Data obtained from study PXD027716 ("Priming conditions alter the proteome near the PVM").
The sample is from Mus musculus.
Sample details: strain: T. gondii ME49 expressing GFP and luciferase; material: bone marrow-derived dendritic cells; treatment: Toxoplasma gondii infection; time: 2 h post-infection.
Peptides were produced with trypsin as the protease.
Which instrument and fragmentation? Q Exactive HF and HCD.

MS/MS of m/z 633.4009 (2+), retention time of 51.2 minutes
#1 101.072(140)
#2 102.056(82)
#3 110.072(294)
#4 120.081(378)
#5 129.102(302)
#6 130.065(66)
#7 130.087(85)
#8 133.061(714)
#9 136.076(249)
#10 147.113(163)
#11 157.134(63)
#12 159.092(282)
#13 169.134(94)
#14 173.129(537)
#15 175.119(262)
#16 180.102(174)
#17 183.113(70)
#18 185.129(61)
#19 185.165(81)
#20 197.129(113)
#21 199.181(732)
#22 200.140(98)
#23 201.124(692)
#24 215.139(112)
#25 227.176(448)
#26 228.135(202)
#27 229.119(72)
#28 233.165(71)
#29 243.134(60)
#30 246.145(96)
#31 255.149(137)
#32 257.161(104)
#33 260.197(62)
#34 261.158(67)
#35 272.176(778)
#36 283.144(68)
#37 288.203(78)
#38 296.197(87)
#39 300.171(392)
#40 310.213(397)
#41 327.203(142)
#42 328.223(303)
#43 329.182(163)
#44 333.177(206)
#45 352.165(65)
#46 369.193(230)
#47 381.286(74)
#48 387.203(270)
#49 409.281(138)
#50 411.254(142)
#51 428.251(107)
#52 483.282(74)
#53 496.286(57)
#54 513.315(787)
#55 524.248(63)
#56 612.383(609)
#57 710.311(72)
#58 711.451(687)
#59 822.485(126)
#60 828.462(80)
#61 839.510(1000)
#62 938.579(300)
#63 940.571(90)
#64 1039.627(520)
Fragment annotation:
- Q immonium, 101.072
- int VP-CO, 169.134
- int TV-CO, 173.129
- y1, 175.119
- int TV-H2O, 183.113
- int VP, 197.129
- a2, 199.181
- int VQ-CO, 200.140
- int TV, 201.124
- int IT, 215.139
- b2, 227.176
- int VQ, 228.135
- int VVP, 296.197
- b3-H2O, 310.213
- int VQV, 327.203
- b3, 328.223
- int TVQ, 329.182
- b4-H2O, 409.281
- int TVQV, 428.251
- y5-NH3, 496.286
- y5, 513.315
- y6, 612.383
- y7, 711.451
- y8-NH3, 822.485
- y8, 839.510
- y9, 938.579
- y10, 1039.627
Likeliest peptide: LITVQVVPVAAR
P(correct): 0.99
Also possible: nothing close
Theoretical neutral mass: 1264.7867 Da; Precursor error: +0.4 ppm; Matched intensity: 58%; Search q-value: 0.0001; Organism: Mus musculus; Neutral mass: 1264.787 Da; Stretches of unproven order: P8-A11